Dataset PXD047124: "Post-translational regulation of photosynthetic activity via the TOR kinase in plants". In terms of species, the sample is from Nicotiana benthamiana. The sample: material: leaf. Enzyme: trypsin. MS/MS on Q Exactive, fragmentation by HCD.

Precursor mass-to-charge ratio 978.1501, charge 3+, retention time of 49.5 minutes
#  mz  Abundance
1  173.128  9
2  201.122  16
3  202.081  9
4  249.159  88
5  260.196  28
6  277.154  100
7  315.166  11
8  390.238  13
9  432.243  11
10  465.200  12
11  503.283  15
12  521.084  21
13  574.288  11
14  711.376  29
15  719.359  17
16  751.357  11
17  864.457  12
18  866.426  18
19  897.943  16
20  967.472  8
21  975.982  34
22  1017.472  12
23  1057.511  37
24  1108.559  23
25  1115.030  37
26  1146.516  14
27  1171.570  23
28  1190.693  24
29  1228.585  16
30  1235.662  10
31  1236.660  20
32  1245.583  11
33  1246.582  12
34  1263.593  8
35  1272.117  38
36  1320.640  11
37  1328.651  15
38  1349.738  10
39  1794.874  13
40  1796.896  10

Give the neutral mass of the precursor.
Using (m/z − 1.00728) × 3, the mass is 2931.428 Da.

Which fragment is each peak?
{"internal IS-CO": 173.13, "internal IS": 201.12, "internal SN": 202.08, "a2": 249.16, "y2": 260.20, "b2": 277.15, "internal ISN": 315.17, "b3": 390.24, "y4": 432.24, "y5": 503.28, "b5-NH3": 574.29, "y7": 719.36, "y8": 866.43, "y16^2+": 897.94, "y18-NH3^2+": 967.47, "y18^2+": 975.98, "y19^2+": 1057.51, "y10": 1108.56, "y20^2+": 1115.03, "y21^2+": 1171.57, "y22^2+": 1228.59, "y11": 1236.66, "y23-NH3^2+": 1263.59, "y23^2+": 1272.12, "y24^2+": 1328.65, "y12": 1349.74, "y16": 1794.87}

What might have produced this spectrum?
LYISNLDYGVSNEDIKELFSEAGDLK, probability 99%

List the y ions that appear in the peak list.
y2, y4, y5, y7, y8, y10, y11, y12, y16, y18, y19, y20, y21, y22, y23 and y24.

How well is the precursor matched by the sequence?
The computed m/z is 978.1536; the error is therefore -3.6 ppm.